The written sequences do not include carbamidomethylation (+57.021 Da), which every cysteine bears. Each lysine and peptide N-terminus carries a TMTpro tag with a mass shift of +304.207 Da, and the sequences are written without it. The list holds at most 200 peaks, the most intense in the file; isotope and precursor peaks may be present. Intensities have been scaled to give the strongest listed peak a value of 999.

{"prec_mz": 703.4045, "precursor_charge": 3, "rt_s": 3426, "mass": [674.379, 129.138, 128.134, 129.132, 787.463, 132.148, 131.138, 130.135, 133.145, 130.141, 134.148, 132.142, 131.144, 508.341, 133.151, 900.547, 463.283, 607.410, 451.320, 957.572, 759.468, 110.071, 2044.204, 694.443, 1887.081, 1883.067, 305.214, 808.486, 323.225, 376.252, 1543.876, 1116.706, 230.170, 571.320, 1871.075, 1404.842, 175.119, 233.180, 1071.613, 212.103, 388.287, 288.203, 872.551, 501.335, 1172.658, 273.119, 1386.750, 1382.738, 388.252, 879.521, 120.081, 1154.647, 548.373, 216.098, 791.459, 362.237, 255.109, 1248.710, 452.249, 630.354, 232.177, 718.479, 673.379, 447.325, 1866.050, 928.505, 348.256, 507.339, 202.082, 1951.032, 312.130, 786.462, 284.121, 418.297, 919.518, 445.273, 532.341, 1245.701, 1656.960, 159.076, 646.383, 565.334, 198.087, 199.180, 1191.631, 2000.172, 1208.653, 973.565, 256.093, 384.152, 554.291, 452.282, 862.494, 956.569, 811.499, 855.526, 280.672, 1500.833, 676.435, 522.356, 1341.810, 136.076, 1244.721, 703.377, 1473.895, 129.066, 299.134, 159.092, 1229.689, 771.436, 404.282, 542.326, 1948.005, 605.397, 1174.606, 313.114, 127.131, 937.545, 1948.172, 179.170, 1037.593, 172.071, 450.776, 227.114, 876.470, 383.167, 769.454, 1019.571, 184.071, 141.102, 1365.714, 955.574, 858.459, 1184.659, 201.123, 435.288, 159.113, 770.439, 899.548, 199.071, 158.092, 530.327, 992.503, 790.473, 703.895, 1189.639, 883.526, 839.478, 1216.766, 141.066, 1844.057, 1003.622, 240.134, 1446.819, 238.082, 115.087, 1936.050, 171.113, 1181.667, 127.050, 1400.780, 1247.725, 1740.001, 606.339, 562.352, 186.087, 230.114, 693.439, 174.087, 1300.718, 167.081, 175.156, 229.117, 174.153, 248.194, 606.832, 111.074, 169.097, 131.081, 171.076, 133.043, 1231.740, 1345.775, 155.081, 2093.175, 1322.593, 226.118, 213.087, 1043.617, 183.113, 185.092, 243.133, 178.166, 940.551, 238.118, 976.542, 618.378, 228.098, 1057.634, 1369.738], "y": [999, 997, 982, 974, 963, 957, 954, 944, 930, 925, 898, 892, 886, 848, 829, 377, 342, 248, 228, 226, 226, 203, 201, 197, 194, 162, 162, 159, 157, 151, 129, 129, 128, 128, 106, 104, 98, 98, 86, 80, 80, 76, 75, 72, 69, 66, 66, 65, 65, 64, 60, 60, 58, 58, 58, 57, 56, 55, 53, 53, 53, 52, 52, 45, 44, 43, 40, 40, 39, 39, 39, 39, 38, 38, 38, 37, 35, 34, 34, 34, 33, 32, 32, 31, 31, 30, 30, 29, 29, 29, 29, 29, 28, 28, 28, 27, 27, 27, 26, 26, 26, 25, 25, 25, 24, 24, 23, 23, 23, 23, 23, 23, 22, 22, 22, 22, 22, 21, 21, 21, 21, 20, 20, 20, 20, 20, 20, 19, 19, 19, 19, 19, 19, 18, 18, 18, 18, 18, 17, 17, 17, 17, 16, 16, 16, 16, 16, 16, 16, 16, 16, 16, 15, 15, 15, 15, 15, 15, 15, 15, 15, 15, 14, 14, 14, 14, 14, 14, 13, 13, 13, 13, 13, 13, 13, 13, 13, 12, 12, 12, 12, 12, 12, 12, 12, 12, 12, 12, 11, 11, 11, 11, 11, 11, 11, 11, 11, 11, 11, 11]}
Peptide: ASPNLIGNTGANSVGK
P(correct): 99%
Formula: C78[13C]14H156N22[15N]4O29; Error: +1.6 ppm; Bond coverage: 14 of 15; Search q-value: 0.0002; Residues the ladder does not order: P3-N4
Marked peaks: 127.131 -> reporter, 128.134 -> reporter, 129.066 -> GA internal, 129.132 -> reporter, 129.138 -> reporter, 130.135 -> reporter, 130.141 -> reporter, 131.081 -> TG-CO internal, 131.138 -> reporter, 131.144 -> reporter, 132.142 -> reporter, 132.148 -> reporter, 133.145 -> reporter, 133.151 -> reporter, 134.148 -> reporter, 141.066 -> TG-H2O internal, 158.092 -> AN-CO internal, 159.076 -> TG internal, 167.081 -> SP-H2O internal, 171.113 -> IG internal, 172.071 -> GN internal, 174.087 -> NS-CO internal, 184.071 -> NS-H2O internal, 185.092 -> SP internal, 186.087 -> AN internal, 198.087 -> NT-H2O internal, 202.082 -> NS internal, 212.103 -> PN internal, 216.098 -> NT internal, 230.114 -> TGA internal, 255.109 -> GNT-H2O internal, 273.119 -> GNT internal, 299.134 -> SPN internal, 305.214 -> intact tag, 348.256 -> a1, 376.252 -> b1, 435.288 -> a2, 445.273 -> b2-H2O, 451.320 -> y1, 463.283 -> b2, 508.341 -> y2, 532.341 -> a3, 542.326 -> b3-H2O, 607.410 -> y3, 646.383 -> a4, 674.379 -> b4, 676.435 -> y4-H2O, 694.443 -> y4, 759.468 -> a5, 769.454 -> b5-H2O, 770.439 -> b5-NH3, 787.463 -> b5, 790.473 -> y5-H2O, 791.459 -> y5-NH3, 808.486 -> y5, 858.459 -> y15-NH3^2, 862.494 -> y6-NH3, 872.551 -> a6, 879.521 -> y6, 883.526 -> b6-NH3, 900.547 -> b6, 919.518 -> y7-NH3, 940.551 -> b7-NH3, 957.572 -> b7, 1037.593 -> y8, 1043.617 -> a8, 1071.613 -> b8, 1154.647 -> b9-H2O, 1172.658 -> b9, 1191.631 -> y10-NH3, 1208.653 -> y10, 1229.689 -> b10, 1300.718 -> b11

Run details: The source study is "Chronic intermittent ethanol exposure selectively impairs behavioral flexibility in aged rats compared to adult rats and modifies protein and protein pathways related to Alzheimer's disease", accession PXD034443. The sample material stems from Rattus norvegicus. Protease for the digest: trypsin. Spectra were acquired on Q Exactive HF.